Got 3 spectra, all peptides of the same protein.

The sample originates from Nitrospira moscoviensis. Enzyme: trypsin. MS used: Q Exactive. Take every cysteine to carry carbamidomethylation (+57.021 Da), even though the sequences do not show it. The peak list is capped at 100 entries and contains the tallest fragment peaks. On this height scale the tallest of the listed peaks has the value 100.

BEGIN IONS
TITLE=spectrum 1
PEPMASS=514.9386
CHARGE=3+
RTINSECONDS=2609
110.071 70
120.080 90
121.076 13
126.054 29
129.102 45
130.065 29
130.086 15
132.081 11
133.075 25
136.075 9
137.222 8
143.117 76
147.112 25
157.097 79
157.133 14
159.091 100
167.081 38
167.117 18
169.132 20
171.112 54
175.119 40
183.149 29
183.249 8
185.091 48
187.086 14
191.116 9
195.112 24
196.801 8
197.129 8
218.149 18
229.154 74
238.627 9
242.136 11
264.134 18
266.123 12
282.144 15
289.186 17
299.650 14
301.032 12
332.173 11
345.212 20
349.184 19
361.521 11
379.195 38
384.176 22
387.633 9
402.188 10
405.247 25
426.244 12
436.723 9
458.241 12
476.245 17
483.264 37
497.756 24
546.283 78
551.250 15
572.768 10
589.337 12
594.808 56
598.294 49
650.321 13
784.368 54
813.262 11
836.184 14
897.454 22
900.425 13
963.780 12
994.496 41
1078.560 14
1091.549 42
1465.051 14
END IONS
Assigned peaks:
mz,ion
147.112,y1
218.149,y2
289.186,y3
426.244,y4
483.264,y5
242.136,y5^2
598.294,y6
299.650,y6^2
784.368,y7
897.454,y8
497.756,y9^2
546.283,y10^2
594.808,y11^2
171.112,b2
129.102,y1-H2O
130.086,y1-NH3
384.176,y7-NH3^2
143.117,a2
157.097,internal PS-CO
167.081,internal PS-H2O
167.117,internal PP-CO
185.091,internal PS
195.112,internal PP
264.134,internal PSP-H2O
266.123,internal GHA
282.144,internal PSP
379.195,internal PSPP
405.247,internal PPPL
110.071,immonium H
159.091,immonium W
Sequence: VAPSPPPLWDGHAAK
Confidence: almost certain

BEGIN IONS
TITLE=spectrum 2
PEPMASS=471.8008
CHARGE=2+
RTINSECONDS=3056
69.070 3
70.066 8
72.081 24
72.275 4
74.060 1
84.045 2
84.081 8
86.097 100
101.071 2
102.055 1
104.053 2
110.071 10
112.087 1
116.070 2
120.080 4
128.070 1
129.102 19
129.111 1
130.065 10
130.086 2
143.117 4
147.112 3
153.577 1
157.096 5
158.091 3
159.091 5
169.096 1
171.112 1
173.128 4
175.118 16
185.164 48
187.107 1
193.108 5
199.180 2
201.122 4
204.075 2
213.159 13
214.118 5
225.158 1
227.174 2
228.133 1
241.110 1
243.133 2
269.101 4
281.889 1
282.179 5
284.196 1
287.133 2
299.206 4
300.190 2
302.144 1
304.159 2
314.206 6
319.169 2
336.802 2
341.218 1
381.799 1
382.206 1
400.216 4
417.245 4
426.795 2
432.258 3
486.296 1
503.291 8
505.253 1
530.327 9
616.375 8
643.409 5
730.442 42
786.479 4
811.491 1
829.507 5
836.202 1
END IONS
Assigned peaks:
mz,ion
175.118,y1
304.159,y2
417.245,y3
530.327,y4
643.409,y5
730.442,y6
829.507,y7
213.159,b2
300.190,b3
158.091,y1-NH3
287.133,y2-NH3
400.216,y3-NH3
811.491,y7-H2O
282.179,b3-H2O
185.164,a2
169.096,internal VS-H2O
173.128,internal SI-CO
187.107,internal VS
199.180,internal II-CO
201.122,internal SI
227.174,internal II
243.133,internal LE
314.206,internal SII
72.081,immonium V
84.045,immonium E-H2O
86.097,immonium L/I
102.055,immonium E
112.087,immonium R-NH3
129.111,immonium R
Sequence: IVSIILER
Confidence: almost certain
Looks chimeric with: GVGLLAIGSR (2+, m/z 471.79): b2 157.096, b3 214.118, y3 319.169, y5 503.291, y6 616.375, y8 786.479

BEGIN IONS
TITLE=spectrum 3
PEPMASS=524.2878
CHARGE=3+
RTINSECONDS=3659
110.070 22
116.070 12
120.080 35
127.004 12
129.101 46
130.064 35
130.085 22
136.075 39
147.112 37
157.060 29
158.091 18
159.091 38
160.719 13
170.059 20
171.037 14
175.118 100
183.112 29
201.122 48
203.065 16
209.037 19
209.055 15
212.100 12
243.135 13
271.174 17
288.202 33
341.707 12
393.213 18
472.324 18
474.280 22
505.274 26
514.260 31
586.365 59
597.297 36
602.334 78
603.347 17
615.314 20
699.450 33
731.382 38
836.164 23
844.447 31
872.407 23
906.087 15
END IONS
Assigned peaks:
mz,ion
175.118,y1
288.202,y2
472.324,y4
586.365,y5
699.450,y6
514.260,b4
615.314,b5
872.407,b7
158.091,y1-NH3
271.174,y2-NH3
597.297,b5-H2O
Sequence: RLEDTQELNALLR
Confidence: almost certain

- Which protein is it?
  UDP-N-acetylglucosamine 2-epimerase-like protein (NITMOv2_3399, A0A0K2GFR0).

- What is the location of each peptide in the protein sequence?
  RLEDTQELNALLR (243-255), VAPSPPPLWDGHAAK (347-361), IVSIILER (363-370).

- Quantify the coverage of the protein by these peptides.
  Sequence coverage: 36/372 residues, 10%.